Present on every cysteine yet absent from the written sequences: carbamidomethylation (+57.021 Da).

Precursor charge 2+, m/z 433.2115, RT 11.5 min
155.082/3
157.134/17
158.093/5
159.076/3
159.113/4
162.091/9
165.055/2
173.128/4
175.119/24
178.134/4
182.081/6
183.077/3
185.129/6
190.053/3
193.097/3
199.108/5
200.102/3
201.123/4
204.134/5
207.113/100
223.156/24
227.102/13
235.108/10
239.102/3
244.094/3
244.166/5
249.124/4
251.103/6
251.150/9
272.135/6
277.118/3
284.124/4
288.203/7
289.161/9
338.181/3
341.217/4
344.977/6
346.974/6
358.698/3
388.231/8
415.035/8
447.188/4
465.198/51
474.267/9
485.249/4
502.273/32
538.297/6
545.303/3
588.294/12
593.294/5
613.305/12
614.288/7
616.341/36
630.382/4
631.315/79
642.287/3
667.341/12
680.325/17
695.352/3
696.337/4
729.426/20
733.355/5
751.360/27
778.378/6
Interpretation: SFENVNR
Match probability: 0.99
Modifications: none | Elemental formula: C36H56N12O13 | Intensity explained: 44% | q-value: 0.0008
Assignments: {"a2": 207.113, "y5": 631.315, "y4": 502.273, "y1": 175.119, "y5-H2O": 613.305, "b2": 235.108, "y2": 289.161, "y3": 388.231, "y5-NH3": 614.288, "y2-NH3": 272.135, "y6": 778.378, "y1-NH3": 158.093, "internal FE-CO": 249.124, "y4-NH3": 485.249, "internal EN": 244.094, "internal FE": 277.118}

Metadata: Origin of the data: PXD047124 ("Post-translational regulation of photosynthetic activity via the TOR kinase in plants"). The sample was taken from Nicotiana benthamiana. Recorded for this sample: material: leaf; treatment: biotin labelling; extract: streptavidin enrichment of biotinylated proteins. Proteins were digested with trypsin. Instrument used: Q Exactive. Fragmentation used: HCD.